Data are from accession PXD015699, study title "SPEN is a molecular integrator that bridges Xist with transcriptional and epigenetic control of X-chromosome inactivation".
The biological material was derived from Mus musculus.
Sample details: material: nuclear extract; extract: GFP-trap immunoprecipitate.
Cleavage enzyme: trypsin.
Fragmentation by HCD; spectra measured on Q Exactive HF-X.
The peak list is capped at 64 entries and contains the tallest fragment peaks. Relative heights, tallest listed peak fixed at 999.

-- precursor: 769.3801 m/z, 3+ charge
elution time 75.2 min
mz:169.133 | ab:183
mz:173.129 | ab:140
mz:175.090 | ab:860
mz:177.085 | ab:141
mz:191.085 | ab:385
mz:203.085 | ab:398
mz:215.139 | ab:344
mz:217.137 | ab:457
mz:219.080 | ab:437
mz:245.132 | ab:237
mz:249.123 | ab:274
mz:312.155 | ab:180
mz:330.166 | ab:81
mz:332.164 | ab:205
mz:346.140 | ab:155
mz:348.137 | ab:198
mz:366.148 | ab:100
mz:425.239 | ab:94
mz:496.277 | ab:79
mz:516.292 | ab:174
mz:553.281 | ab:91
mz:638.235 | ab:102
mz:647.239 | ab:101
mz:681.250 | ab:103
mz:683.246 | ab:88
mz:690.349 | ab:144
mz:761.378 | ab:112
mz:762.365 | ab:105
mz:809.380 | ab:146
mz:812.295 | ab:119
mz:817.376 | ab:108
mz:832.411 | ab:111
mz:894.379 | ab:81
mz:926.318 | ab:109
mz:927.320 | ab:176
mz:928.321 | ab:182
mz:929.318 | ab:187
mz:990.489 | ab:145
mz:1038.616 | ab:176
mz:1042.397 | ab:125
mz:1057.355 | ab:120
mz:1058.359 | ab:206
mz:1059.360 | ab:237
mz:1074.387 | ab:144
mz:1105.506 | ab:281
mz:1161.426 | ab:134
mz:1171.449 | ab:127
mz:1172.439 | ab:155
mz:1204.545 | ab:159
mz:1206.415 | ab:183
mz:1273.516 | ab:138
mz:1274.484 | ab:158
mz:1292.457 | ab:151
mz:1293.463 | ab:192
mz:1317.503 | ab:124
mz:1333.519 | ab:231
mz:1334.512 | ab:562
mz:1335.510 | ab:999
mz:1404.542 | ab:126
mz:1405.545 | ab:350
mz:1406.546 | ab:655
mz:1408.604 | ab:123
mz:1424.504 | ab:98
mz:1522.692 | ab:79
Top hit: ELSLAAAQNGFVDSAAAHMGAFK
Reliability: good
Precursor error: +1.0 ppm | Bond coverage: 8 of 22 | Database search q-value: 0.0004 | Protein: Zinc finger protein ZIC 2 (Zic2, Q62520) | Location: 39-61 | Precursor neutral mass: 2305.118 Da | Order taken from the database: E1-S3, L4-Q8, N9-V12, S14-A15, M19-K23
Explained peaks: 215.139 -> a_2 | 312.155 -> b_3-H2O | 330.166 -> b_3 | 425.239 -> b_4-H2O | 496.277 -> b_5-H2O | 553.281 -> y_5 | 690.349 -> y_6 | 761.378 -> y_7 | 817.376 -> y_16-NH3++ | 832.411 -> y_8 | 990.489 -> y_10 | 1105.506 -> y_11 | 1522.692 -> y_15